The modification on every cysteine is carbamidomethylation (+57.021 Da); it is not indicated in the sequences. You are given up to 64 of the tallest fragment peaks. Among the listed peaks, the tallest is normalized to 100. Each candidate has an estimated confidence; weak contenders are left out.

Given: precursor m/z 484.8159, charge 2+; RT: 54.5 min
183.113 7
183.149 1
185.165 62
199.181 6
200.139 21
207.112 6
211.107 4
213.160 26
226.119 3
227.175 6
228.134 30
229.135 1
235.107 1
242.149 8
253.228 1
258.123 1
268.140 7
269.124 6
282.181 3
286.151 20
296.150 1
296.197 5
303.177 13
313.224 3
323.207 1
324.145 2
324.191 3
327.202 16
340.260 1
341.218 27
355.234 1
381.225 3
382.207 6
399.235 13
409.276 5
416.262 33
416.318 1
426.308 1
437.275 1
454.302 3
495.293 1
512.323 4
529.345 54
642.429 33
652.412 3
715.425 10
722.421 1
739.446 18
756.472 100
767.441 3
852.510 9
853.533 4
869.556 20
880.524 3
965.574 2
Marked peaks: 185.165 a2 | 199.181 int LL-CO | 200.139 int LN-CO | 213.160 b2 | 227.175 int LL | 228.134 int LN | 242.149 int LQ | 286.151 y2-NH3 | 303.177 y2 | 327.202 b3 | 340.260 int LLL | 341.218 int LNL | 355.234 int LLQ | 399.235 y3-NH3 | 416.262 y3 | 454.302 int LNLL | 512.323 y4-NH3 | 529.345 y4 | 642.429 y5 | 739.446 y6-NH3 | 756.472 y6 | 869.556 y7
Assignment: VLNLLLQR (prob. 99%)
Mods: none
Molecular formula: C44H81N13O11
Precursor mass error: -0.6 ppm
Intensity explained: 82%
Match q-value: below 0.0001
Organism: Leishmania mexicana

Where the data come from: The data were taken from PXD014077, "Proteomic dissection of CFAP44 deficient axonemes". This one is from Leishmania mexicana MHOM/GT/2001/U1103. Sample conditions: strain: MHOM/GT/2001/U1103 Cas9 T7; material: flagellar skeletons (axonemes) of promastigotes; genotype: parental (Cas9 T7); extract: detergent- and salt-insoluble flagellar skeleton fraction. The digest was prepared with trypsin. Setup: Q Exactive, HCD.